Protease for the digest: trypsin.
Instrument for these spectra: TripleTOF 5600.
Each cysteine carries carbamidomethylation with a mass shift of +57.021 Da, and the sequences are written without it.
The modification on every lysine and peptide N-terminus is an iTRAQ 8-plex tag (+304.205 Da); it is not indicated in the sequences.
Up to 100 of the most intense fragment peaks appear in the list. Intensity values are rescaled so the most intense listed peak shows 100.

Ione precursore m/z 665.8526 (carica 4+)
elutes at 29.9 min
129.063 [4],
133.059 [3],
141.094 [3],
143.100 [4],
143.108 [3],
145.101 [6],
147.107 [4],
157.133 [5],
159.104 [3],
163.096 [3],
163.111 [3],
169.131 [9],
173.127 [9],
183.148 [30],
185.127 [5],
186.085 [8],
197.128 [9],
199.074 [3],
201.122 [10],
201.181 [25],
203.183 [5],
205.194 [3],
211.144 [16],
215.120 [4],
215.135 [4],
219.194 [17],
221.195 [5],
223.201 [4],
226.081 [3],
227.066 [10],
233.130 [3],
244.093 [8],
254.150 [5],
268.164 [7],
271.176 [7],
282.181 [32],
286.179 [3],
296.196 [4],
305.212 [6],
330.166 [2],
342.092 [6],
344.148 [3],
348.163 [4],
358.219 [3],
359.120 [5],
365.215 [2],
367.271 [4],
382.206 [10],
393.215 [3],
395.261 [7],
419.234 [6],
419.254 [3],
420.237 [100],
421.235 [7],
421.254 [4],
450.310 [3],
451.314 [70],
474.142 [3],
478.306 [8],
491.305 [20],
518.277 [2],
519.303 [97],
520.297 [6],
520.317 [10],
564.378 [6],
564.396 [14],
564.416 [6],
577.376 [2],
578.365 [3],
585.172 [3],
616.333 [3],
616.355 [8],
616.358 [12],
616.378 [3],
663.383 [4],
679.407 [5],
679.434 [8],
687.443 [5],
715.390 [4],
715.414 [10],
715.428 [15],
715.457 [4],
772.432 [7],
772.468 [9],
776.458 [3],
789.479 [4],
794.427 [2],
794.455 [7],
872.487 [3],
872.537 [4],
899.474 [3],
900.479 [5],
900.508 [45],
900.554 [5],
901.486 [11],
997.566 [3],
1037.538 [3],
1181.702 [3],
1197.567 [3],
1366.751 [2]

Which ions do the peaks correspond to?
* 451.314 = y1
* 564.396 = y2
* 679.434 = y3
* 794.455 = y4
* 1037.538 = y6
* 420.237 = b1
* 519.303 = b2
* 616.358 = b3
* 715.428 = b4
* 900.508 = b6
* 997.566 = b7
* 1181.702 = b9
* 776.458 = y4-H2O
* 491.305 = a2
* 157.133 = int IA-CO
* 169.131 = int VP-CO
* 173.127 = int TV-CO
* 183.148 = int PI-CO
* 185.127 = int IA
* 197.128 = int VP
* 201.122 = int TV
* 211.144 = int PI
* 244.093 = int DQ
* 254.150 = int PVG
* 282.181 = int PIA
* 296.196 = int VPV
* 330.166 = int TVE
* 359.120 = int DQD
* 382.206 = int PVGQ
* 474.142 = int DQDD
* 305.212 = cleaved tag

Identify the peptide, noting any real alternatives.
DVPVGQPIAITVEDQDDIK [0.99]

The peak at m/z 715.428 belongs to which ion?
At m/z 715.428: b4, corresponding to the first 4 residues (DVPV), charge 1+.

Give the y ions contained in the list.
y1, y2, y3, y4 and y6.

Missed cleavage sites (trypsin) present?
No missed sites.

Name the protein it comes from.
Acetyltransferase component of pyruvate dehydrogenase complex (Ahy_B09g098673, A0A444XRV9), residues 145 to 163.